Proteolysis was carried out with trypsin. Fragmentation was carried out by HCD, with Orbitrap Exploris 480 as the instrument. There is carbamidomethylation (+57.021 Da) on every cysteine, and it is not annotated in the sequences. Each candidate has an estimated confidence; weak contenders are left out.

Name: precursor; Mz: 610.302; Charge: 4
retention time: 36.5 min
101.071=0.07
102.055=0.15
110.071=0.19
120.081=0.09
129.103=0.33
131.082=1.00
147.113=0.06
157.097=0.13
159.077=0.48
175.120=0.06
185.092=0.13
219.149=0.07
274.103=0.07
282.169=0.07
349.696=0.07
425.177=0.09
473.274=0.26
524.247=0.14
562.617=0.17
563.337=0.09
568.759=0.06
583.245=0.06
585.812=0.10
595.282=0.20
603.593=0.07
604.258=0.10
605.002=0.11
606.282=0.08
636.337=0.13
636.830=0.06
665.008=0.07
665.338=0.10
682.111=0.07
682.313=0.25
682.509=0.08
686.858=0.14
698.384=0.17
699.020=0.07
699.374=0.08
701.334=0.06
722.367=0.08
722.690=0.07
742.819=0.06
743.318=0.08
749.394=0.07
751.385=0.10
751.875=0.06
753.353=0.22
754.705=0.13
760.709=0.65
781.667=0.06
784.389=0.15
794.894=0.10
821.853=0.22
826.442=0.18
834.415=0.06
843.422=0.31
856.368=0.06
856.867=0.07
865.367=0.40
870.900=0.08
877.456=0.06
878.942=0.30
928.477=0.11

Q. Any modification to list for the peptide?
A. No modifications to list.

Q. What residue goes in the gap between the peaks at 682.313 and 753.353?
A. Observed 71.040, residue mass 71.037, matched to alanine (A).

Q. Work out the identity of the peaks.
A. {"y1": 147.113, "y4": 473.274, "y6": 698.384, "y6(2+)": 349.696, "y8": 826.442, "y11(2+)": 585.812, "y12(2+)": 636.337, "y13(2+)": 686.858, "y14(2+)": 751.385, "y15(2+)": 794.894, "y16(2+)": 843.422, "y16(3+)": 562.617, "y17(2+)": 878.942, "y18(2+)": 928.477, "y19(3+)": 665.008, "y21(3+)": 722.367, "y22(3+)": 760.709, "y23(3+)": 784.389, "b2": 159.077, "b3": 274.103, "b6": 583.245, "b7": 682.313, "b8": 753.353, "b18(2+)": 870.900, "y1-18": 129.103, "y16-18(2+)": 834.415, "a2": 131.082, "PS-28 internal": 157.097, "PS internal": 185.092, "DATH internal": 425.177, "immonium Q": 101.071, "immonium E": 102.055, "immonium H": 110.071, "y19(3+)+i": 665.338}

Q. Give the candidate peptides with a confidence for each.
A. SADATHVAPSETTSEKGAPQPTQK 0.99

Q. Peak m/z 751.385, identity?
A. m/z 751.385 corresponds to y14(2+), i.e. the last 14 residues (ETTSEKGAPQPTQK), charge 2+.

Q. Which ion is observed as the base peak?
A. The peak at m/z 131.082 belongs to a2, i.e. the first 2 residues (SA), charge 1+, minus CO.

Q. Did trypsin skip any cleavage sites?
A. Yes, 1: after K16.

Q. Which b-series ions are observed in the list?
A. b2, b3, b6, b7, b8 and b18.